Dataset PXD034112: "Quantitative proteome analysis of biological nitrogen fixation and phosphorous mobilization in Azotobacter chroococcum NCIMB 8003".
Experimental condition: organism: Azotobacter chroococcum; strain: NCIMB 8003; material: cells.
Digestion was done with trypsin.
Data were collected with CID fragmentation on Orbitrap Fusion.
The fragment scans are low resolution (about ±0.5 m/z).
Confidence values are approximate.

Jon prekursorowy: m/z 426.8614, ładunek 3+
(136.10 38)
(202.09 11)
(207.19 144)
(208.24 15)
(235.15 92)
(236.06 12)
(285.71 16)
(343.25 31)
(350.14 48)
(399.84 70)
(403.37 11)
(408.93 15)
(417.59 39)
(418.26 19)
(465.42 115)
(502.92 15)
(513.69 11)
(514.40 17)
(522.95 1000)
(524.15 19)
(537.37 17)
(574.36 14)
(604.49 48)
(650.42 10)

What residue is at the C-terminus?
It is arginine (R).

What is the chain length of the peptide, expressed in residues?
11 residues.

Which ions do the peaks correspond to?
343.25,y6++
399.84,y7++
465.42,y8++
522.95,y9++
604.49,y10++
235.15,b2
350.14,b3
207.19,a2
136.10,Imm-Y

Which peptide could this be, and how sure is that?
AYDMIDNHGSR
Confidence: 0.99

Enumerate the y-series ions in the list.
y6, y7, y8, y9 and y10.

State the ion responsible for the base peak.
That's y9++ at m/z 522.95, in other words the last 9 residues (DMIDNHGSR), charge 2+.

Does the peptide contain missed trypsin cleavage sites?
Count: 0.

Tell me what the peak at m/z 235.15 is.
m/z 235.15, ion b2, the first 2 residues (AY), charge 1+.